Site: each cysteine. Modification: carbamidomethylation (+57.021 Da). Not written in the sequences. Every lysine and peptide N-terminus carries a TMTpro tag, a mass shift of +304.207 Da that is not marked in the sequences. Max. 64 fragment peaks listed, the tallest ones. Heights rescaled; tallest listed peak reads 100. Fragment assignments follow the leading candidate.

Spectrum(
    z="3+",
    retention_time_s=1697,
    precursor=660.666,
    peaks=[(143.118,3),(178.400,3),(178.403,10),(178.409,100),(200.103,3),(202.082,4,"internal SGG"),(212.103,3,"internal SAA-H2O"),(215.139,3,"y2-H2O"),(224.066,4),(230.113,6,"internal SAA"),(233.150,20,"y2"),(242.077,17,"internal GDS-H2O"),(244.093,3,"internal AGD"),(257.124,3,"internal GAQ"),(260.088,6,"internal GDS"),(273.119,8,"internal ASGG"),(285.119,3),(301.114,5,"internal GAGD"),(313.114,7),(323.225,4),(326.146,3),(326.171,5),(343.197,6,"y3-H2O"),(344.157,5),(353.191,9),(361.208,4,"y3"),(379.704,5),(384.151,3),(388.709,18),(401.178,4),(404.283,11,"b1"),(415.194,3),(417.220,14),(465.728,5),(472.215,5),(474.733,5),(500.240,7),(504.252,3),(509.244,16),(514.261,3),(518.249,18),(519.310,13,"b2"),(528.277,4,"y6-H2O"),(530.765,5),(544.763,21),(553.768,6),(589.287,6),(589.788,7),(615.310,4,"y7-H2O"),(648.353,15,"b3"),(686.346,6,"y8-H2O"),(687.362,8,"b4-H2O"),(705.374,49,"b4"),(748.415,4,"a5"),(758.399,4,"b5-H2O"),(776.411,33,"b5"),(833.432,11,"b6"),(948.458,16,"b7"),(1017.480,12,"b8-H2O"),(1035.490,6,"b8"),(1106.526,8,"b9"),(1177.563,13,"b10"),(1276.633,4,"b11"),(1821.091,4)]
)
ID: VDEGAGDSAAVASGGAQTL
Estimated probability: 99%
Elemental formula: C75[13C]7H135N21[15N]2O33; Calculated mass: 1978.9768 Da; Share of listed intensity explained: 49%; Backbone bonds with an ion: 13 of 18; Protein: Opioid growth factor receptor (OGFR, Q9NZT2); Species: Homo sapiens; Precursor neutral mass: 1978.976 Da

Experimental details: The sample under study is from Homo sapiens. Recorded for this sample: strain: HCT116; material: cell lysate; extract: soluble fraction after 48-58 °C heat gradient; multiplexed treatments: water control, O-acetyl-ADP-ribose, ADP-ribose, nicotinamide, NAD, AMP (1 mM each). Peptides were generated by digestion with trypsin. MS2 spectra: HCD, acquired on Orbitrap Fusion Lumos.